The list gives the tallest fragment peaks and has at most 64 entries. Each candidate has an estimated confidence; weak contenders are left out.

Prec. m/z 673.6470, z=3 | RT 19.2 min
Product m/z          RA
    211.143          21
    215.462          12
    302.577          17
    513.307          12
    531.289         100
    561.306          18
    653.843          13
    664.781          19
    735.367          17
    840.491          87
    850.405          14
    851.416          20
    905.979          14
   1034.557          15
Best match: STM[Oxidation]TEM[Oxidation]GQSGHPLVPGTTR
How sure: very likely, 90%
PTMs: oxidation on M3 and oxidation on M6
Formula: C81H135N25O31S2
Monoisotopic mass: 2017.9197 Da
Mass error: -0.3 ppm
Cleavages seen: 5 of 18
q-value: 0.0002
Source protein: aldehyde dehydrogenase (NAD(+)) (ASPBRDRAFT_33923, A0A1L9U790)
Protein's organism: Aspergillus brasiliensis
Neutral mass: 2017.919 Da
Annotation: 211.143 = internal-PL, 531.289 = y5, 561.306 = y11^2, 653.843 = y13^2, 840.491 = y8, 1034.557 = y10

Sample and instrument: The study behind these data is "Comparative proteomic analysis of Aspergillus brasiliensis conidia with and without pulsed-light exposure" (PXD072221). Species: Aspergillus brasiliensis CBS 101740. Experimental condition: strain: CBS 101740; material: conidia; treatment: pulsed light; dose: 1.24 J/cm2. The protease here was trypsin. Measurements were performed with Q Exactive HF as the instrument.